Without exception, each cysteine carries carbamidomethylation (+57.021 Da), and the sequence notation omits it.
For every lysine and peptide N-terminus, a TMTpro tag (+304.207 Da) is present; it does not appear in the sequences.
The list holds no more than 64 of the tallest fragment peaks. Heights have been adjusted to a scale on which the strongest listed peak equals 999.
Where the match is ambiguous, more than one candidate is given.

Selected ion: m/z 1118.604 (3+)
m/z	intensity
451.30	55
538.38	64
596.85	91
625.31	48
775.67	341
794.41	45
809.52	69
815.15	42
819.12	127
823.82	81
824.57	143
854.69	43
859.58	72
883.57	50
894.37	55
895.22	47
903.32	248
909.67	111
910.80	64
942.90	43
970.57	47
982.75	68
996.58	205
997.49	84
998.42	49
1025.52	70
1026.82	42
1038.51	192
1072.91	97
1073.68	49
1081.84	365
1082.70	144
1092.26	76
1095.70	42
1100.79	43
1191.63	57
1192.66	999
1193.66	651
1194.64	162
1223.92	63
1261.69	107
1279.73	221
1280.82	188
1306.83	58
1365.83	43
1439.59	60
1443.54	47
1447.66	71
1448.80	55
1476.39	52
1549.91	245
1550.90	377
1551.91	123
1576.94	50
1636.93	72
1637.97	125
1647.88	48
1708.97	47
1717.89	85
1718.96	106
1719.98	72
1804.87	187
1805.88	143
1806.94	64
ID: VSTTTDSPVSPAQAASPFIPLDELSSK
Assignment confidence: very high
Mods: only the fixed ones
Chemical formula: C136[13C]14H243N31[15N]4O50
Monoisotopic mass: 3352.7899 Da
Matched intensity: 58%
Cleavages seen: 12 of 26
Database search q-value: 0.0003
Protein: PPP2R1A-PPP2R2A-interacting phosphatase regulator 1 (PABIR1, Q96E09)
Residues: 261-287
Protein's organism: Homo sapiens
Observed mass: 3352.790 Da
Stretches of unproven order: V1-T5, P8-S10, P11-A12, Q13-A14, P17-P20, L21-L24
Fragment annotation: y1 = 451.30 | y2 = 538.38 | y8^2 or b9^2 = 596.85 | y3 = 625.31 | y11^2 = 775.67 | b5 = 794.41 | b14-18^2 = 815.15 | y12^2 = 819.12 | b14^2 = 823.82 | y13^2 = 854.69 | b15^2 = 859.58 | b16^2 = 903.32 | b6 = 909.67 | b6 iso1 = 910.80 | b7 = 996.58 | b7 iso1 = 997.49 | y17^2 = 1038.51 | y18^2 or b19^2 = 1081.84 | y7 = 1095.70 | y8 or b9 = 1192.66 | b10-18 = 1261.69 | b10 = 1279.73 | b12 = 1447.66 | b12 iso1 = 1448.80 | y11 = 1549.91 | y12 = 1636.93 | b15 = 1717.89 | b15 iso1 = 1718.96 | b16 = 1804.87 | b16 iso1 = 1805.88

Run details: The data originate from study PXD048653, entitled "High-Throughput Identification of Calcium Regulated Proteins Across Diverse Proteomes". Sample source (organism): Homo sapiens. Conditions of this sample: strain: HEK293T; material: cell lysate, soluble fraction after heating; treatment: thermal gradient 42-62 °C (PISA); fraction: 3. Proteolytic enzyme: trypsin. MS instrument: Orbitrap Eclipse | fragmentation: CID. Expect fragment mass errors of up to 0.5 m/z.